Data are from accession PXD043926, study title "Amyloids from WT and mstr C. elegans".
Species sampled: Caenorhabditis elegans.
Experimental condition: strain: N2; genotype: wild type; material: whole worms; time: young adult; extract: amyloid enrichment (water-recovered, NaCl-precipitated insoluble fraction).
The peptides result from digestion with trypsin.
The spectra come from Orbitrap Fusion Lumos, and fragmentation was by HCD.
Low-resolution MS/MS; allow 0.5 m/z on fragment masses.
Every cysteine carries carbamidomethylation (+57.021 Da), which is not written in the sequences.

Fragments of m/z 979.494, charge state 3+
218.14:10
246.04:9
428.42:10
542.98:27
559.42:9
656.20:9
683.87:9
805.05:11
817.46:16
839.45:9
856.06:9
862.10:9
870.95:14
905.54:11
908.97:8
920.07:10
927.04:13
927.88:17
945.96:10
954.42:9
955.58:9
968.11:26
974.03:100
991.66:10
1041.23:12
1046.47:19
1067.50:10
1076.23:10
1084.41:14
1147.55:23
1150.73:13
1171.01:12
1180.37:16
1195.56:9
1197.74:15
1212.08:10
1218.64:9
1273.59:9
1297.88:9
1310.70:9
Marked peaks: y2+ +AK at 218.14; y6+ at 559.42; y8+ +EE at 817.46; y10+ +TQ at 1046.47; y11+ +T at 1147.55; y12+ +Y at 1310.70; y16++ at 927.04; y17++ +E at 991.66; y18++ +V at 1041.23; y21++ +DLL at 1212.08; b9+ at 955.58; b10+ +E at 1084.41; b10++ at 542.98; b11+ +I at 1197.74; b16++ at 945.96; b8-NH3+ at 839.45; b10-NH3+ at 1067.50; b14-H2O++ at 805.05
Putative peptide: QSKGNDLLVEIWQDYTTQEEAAAKAK - 0.90
Intensity explained: 41%
Cleavages seen: 11 of 25
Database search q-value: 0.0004
Protein: Myosin-4 (unc-54, P02566)
Location: 611-636
Measured neutral mass: 2935.460 Da